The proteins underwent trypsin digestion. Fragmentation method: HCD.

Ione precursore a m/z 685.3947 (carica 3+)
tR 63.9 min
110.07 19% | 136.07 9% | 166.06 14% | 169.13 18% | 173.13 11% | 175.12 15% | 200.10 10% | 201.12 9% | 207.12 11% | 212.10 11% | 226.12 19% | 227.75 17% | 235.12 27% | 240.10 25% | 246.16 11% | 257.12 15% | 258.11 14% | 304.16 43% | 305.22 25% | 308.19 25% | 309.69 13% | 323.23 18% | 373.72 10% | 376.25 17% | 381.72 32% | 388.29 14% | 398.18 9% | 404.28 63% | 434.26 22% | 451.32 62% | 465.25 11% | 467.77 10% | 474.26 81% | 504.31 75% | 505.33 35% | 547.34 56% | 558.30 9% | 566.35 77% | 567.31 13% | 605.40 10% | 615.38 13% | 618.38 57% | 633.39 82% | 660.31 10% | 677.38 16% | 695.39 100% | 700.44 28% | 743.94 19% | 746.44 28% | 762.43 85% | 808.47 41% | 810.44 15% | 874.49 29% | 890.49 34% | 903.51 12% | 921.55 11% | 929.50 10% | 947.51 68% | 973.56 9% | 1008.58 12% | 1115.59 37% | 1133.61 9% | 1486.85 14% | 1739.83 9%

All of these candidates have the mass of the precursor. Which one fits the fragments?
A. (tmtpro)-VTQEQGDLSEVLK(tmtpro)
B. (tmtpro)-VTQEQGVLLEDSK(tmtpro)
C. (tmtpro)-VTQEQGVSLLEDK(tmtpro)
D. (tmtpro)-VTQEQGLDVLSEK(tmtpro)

Candidate C, (tmtpro)-VTQEQGVSLLEDK(tmtpro). Series b and y, matched ions: 7 for A, 8 for B, 13 for C and 7 for D.

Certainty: very strong, 99%
Peak labels: y3 at 695.39; b4 at 762.43; b3 at 633.39; y2 at 566.35; b6 at 947.51; b1 at 404.28; y1 at 451.32; y4 at 808.47; b8-18 at 1115.59; b2 at 505.33; b5 at 890.49; internal QE-18 at 240.10; tag ion at 305.22; y3-18 at 677.38; internal QE at 258.11; b3-18 at 615.38; y6 at 1008.58; internal SL-28 at 173.13; y5 at 921.55; b6-18 at 929.50; a3 at 605.40; internal SL at 201.12; b8 at 1133.61